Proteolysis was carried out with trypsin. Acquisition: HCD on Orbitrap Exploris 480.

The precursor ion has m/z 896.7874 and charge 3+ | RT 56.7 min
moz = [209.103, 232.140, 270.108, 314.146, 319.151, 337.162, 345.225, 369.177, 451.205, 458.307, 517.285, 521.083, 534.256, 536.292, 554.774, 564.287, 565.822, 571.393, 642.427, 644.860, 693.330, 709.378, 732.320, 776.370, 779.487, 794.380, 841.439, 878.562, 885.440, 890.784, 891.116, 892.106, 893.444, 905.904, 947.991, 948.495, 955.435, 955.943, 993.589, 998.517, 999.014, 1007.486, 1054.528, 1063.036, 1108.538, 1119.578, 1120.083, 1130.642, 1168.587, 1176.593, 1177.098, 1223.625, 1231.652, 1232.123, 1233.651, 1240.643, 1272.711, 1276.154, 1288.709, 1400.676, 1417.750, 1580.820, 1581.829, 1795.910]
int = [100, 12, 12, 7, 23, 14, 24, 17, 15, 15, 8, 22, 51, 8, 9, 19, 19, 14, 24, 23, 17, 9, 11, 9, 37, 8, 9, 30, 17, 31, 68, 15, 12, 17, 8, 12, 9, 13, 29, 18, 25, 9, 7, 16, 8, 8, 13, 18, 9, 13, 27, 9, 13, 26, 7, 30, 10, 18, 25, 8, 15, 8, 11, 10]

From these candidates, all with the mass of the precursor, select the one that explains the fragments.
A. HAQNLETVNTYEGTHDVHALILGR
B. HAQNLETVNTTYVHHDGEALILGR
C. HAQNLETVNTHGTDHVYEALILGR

Answer: A

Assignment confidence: almost certain, 99%
Matched peaks: b2 209.103, p-17(3+) 891.116, y7 779.487, p-18(3+) 890.784, y8 878.562, y22(2+) 1240.643, y9 993.589, y21(2+) 13C 1177.098, y22-17(2+) 1232.123, y12 1288.709, y18(2+) 13C 999.014, y6 642.427, y3 345.225, y12(2+) 644.860, b3-18 319.151, b5 564.287, y10(2+) 565.822, y23(2+) 1276.154, y10 1130.642, y18(2+) 998.517, b6 693.330, b16(2+) 905.904, y19(2+) 1063.036, y4 458.307, b4 451.205, y13 1417.750, y5 571.393, b3 337.162, y20(2+) 13C 1120.083, y21(2+) 1176.593, b17(2+) 13C 955.943, b8 893.444, y2 232.140, y17(2+) 13C 948.495, y14 13C 1581.829, y16 1795.910, b17(2+) 955.435, b10(2+) 554.774, y15(2+) 841.439, y13(2+) 709.378, b9 1007.486, b7-18 776.370, b7 794.380, y20(2+) 1119.578, b10 1108.538, y14 1580.820, y17(2+) 947.991, a5 536.292, y19-17(2+) 1054.528, AQN internal 314.146